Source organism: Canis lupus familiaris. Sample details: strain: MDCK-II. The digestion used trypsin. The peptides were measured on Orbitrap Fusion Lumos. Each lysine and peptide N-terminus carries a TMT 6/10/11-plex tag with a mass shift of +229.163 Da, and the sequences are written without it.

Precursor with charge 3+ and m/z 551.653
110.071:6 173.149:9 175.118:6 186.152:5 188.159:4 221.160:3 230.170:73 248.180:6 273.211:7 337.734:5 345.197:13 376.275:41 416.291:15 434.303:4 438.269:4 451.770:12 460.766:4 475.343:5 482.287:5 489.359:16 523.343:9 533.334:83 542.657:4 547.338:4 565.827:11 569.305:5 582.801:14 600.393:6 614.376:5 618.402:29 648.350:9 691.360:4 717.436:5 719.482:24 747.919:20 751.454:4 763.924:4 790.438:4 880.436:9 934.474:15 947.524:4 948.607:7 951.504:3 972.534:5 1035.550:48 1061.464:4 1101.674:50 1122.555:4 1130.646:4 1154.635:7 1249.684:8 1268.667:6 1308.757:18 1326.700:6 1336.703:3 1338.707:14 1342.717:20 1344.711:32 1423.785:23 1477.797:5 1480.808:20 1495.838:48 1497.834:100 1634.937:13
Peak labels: 376.28: y1, 489.36: y2, 618.40: y3, 951.50: y5, 1308.76: y6, 345.20: b1, 460.77: b3 2+, 1035.55: b4, 582.80: b5 2+, 600.39: y3-H2O, 934.47: y5-NH3, 691.36: internal-KW[Dioxidation]D, 230.17: intact tag
Call: DKW[Dioxidation]DELK [90%]
PTMs: dioxidation on W3; Theoretical neutral mass: 1651.9390 Da; Intensity explained: 30%; Bonds covered: 6 of 6; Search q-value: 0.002; Observed mass: 1651.937 Da; Stretches of unproven order: none